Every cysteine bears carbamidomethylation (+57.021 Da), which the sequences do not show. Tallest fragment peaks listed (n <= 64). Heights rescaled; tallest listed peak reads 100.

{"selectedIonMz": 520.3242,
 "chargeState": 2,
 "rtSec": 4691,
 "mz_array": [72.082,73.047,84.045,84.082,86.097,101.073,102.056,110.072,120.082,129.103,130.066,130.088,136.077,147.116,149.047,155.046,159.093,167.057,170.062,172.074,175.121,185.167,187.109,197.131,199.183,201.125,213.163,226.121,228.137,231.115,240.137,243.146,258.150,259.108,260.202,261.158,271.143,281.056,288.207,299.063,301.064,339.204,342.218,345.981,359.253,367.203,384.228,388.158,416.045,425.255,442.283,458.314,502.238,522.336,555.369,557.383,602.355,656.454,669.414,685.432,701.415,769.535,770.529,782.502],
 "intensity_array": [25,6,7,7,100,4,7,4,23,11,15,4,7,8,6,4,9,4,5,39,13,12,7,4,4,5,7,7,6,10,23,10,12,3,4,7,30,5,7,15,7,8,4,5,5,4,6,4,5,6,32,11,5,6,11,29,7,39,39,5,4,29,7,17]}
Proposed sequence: GSLLNLPGIR (near certain)
Modifications: none | Calculated mass: 1038.6186 Da | Mass error: +14.7 ppm | Explained intensity: 33% | Bond coverage: 6 of 9 | Protein: Vesicle transport protein GOT1B (GOLT1B, Q9Y3E0) | Location: 116-125 | Protein's organism: Homo sapiens | Observed mass: 1038.634 Da
Ion assignments: immonium L/I 86.10, y1+ 175.12, b3-H2O+ 240.14, b3+ 258.15, y2+ 288.21, y4-NH3+ 425.26, y4+ 442.28, y5+ 555.37, y6+ 669.41, y7+ 782.50

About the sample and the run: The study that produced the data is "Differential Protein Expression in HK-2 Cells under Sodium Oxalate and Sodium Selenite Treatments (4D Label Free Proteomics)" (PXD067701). organism=Homo sapiens. Recorded for this sample: strain: HK-2; material: cells. The proteins were cleaved with trypsin. Instrument: Q Exactive (fragmentation by HCD).